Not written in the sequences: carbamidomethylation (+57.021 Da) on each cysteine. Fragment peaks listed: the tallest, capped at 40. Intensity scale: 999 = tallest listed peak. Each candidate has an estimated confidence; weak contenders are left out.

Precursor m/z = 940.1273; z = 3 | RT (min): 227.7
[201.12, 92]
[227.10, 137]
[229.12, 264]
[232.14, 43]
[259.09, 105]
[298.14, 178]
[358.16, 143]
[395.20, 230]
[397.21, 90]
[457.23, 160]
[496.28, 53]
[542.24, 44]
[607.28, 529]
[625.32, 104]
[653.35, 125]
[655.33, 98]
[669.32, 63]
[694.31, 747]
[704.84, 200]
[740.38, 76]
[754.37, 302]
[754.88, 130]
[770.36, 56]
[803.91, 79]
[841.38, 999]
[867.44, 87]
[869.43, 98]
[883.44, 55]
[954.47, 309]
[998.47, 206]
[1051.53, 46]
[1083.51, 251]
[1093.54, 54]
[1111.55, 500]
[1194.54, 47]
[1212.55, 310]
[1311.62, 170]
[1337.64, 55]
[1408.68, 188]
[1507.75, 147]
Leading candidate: VELDPVSEELPEAVVEEIFSPDYGR
Confidence in the match: 99%
Chemical formula: C126H192N28O45
Intensity explained: 87%
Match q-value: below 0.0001
Precursor neutral mass: 2817.360 Da
Order not shown by the fragments: V1-E2, L3-D4, P5-V6, P11-E12, P21-D22, G24-R25
Peaks accounted for:
a2	201.12
internal PE	227.10
b2	229.12
y2	232.14
internal EE	259.09
internal PEA	298.14
internal ELD	358.16
y3	395.20
internal PEAV	397.21
b4	457.23
internal PEAVV	496.28
internal PVSEE	542.24
y5	607.28
internal PEAVVE	625.32
b6	653.35
internal PVSEEL	655.33
y6	694.31
b7	740.38
y7	841.38
b8	869.43
y8	954.47
b9	998.47
y9	1083.51
b10-H2O	1093.54
b10	1111.55
y10-H2O	1194.54
y10	1212.55
y11	1311.62
b12	1337.64
b13	1408.68
b14	1507.75

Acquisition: The proteins underwent trypsin digestion. MS instrument: Q Exactive | fragmentation: HCD.